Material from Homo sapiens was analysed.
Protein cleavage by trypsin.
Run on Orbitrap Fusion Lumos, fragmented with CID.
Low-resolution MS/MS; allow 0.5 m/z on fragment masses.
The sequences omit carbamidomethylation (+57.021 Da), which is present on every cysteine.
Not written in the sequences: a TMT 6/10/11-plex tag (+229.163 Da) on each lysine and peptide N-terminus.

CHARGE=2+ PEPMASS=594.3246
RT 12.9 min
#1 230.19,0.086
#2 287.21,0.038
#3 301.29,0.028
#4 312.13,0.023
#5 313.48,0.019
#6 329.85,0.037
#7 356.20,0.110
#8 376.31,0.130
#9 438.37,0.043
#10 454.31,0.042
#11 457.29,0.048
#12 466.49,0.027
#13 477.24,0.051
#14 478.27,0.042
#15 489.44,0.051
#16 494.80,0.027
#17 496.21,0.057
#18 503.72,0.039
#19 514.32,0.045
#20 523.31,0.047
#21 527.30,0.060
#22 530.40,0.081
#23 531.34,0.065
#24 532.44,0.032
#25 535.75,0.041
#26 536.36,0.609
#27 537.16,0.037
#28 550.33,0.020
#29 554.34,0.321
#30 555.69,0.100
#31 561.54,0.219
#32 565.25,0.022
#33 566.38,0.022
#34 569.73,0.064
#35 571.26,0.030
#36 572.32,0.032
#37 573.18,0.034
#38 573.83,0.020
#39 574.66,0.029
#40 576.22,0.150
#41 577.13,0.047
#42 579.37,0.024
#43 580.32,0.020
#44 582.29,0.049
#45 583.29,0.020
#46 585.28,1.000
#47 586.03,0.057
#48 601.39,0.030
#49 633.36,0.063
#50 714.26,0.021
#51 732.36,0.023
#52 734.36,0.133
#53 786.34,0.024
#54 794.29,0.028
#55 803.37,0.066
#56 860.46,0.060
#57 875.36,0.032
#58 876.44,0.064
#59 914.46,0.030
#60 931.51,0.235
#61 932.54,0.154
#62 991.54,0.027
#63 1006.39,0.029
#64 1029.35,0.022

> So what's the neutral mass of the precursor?
Multiplying (m/z − 1.00728) by 2 gives a neutral mass of 1186.635 Da.

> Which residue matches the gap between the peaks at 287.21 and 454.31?
The gap comes to 167.10. The residue that fits is serine (S) with phosphorylation, residue mass 167.00.

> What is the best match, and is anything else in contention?
- GS(ph)TGSLK - 0.99

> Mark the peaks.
[(287.21, "b1"), (356.20, "b2-H3PO4"), (376.31, "y1"), (454.31, "b2"), (457.29, "b3-H3PO4"), (489.44, "y2"), (514.32, "b4-H3PO4"), (527.30, "a3"), (576.22, "y3"), (577.13, "y3 isotope"), (585.28, "precursor-H2O 2+"), (601.39, "b5-H3PO4"), (633.36, "y4"), (714.26, "b6-H3PO4"), (734.36, "y5"), (794.29, "b6-H2O"), (803.37, "y6-H3PO4")]

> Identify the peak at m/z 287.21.
The signal at m/z 287.21 corresponds to b1, namely the first residue (G), charge 1+.

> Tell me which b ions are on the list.
b1 and b2.